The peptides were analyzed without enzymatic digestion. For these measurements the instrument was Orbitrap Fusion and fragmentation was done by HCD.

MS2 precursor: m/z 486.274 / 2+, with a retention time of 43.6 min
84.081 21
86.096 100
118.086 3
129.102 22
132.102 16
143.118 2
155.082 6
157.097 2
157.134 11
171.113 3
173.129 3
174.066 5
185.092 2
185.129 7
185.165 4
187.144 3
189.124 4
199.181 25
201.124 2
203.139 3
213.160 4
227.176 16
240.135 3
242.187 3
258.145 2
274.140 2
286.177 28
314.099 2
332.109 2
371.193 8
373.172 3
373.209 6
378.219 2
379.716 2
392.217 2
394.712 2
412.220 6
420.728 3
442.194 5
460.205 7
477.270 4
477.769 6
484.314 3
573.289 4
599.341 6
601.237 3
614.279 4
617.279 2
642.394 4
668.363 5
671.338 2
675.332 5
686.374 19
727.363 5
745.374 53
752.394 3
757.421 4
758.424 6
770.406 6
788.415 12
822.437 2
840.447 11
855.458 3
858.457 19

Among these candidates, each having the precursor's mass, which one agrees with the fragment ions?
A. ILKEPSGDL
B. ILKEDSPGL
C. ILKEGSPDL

Selected: B, ILKEDSPGL.

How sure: almost certain
Ion assignments: K-NH3 immonium = 84.08; L/I immonium = 86.10; y1 = 132.10; int PG = 155.08; int SP-CO = 157.10; y2-H2O = 171.11; int SP = 185.09; y2 = 189.12; a2 = 199.18; b2 = 227.18; int KE-H2O = 240.14; int LK = 242.19; int KE = 258.15; y3 = 286.18; int EDS-H2O = 314.10; int EDS = 332.11; int KED = 373.17; y4 = 373.21; b7 2+ = 392.22; b8 2+ = 420.73; int KEDS = 460.21; p-H2O 2+ = 477.27; b4 = 484.31; b5 = 599.34; y6 = 617.28; b6-H2O = 668.36; b6 = 686.37; y7-H2O = 727.36; y7 = 745.37; b8-H2O = 822.44; b8 = 840.45; y8 = 858.46